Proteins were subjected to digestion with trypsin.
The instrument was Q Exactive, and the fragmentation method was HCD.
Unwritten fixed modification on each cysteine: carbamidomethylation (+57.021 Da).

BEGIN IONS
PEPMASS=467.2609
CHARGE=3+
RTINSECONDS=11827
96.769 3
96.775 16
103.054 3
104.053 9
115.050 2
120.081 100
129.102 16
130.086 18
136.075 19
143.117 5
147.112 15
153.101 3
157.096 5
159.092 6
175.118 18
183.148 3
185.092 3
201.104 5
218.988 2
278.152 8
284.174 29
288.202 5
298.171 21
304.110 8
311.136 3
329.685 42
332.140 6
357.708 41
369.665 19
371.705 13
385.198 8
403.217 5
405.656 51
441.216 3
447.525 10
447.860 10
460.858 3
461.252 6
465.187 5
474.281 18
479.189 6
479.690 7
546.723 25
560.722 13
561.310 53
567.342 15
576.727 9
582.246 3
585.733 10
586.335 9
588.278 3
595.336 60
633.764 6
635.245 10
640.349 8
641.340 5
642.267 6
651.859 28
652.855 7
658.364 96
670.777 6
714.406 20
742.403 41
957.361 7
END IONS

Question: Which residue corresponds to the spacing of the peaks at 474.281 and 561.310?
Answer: The step is 87.029; serine (S) has residue mass 87.032 and matches it.

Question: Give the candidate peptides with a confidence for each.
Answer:
1. PMRPLFPSWLR (0.99)

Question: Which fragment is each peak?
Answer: 104.053 (imm(M)) | 120.081 (imm(F)) | 157.096 (internal PS-CO) | 159.092 (imm(W)) | 175.118 (y1) | 185.092 (internal PS) | 201.104 (a2) | 288.202 (y2) | 298.171 (b5++) | 329.685 (y5++) | 371.705 (b6++) | 385.198 (b3) | 403.217 (y6++) | 461.252 (precursor-H2O+++) | 474.281 (y3) | 561.310 (y4) | 567.342 (a5) | 586.335 (y9++) | 595.336 (b5) | 640.349 (y5-H2O) | 641.340 (y5-NH3) | 651.859 (y10++) | 658.364 (y5) | 714.406 (a6) | 742.403 (b6)